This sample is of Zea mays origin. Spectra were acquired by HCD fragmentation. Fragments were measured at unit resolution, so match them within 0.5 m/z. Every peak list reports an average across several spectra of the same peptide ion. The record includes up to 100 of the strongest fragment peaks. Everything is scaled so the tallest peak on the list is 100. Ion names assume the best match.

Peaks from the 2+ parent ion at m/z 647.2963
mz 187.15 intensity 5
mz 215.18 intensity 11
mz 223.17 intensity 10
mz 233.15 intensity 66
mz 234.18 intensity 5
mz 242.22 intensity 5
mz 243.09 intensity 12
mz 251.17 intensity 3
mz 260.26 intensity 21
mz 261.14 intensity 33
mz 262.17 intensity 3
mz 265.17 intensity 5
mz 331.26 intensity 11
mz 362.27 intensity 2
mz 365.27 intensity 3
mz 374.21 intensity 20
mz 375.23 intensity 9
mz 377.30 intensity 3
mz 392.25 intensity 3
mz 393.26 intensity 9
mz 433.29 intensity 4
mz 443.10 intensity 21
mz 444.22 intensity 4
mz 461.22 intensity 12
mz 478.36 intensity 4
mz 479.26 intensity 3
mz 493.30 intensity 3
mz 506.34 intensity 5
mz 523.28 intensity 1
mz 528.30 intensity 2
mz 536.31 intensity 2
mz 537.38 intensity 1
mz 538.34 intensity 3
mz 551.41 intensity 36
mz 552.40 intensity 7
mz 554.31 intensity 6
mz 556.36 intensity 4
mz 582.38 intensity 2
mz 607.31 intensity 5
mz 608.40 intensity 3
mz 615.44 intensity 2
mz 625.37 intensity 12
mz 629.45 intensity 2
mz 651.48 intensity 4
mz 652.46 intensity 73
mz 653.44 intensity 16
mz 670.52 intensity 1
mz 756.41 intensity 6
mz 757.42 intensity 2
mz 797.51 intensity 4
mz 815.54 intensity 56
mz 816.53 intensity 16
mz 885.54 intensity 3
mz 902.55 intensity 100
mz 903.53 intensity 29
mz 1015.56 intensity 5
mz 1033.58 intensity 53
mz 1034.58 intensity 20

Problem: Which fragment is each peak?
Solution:
a2	233.15
y2-H2O	242.22
b2-H2O	243.09
y2	260.26
b2	261.14
y3	331.26
b3-H2O	374.21
b3	392.25
b4-H2O	461.22
b4	479.26
y5	551.41
y5 iso1	552.40
y6	652.46
y6 iso1	653.44
y7-H2O	797.51
y7	815.54
y7 iso1	816.53
y8-NH3	885.54
y8	902.55
y8 iso1	903.53
y9-H2O	1015.56
y9	1033.58
y9 iso1	1034.58

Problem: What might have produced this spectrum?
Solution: EMMSYTYGALK
Posterior probability: 99%
Runners-up: -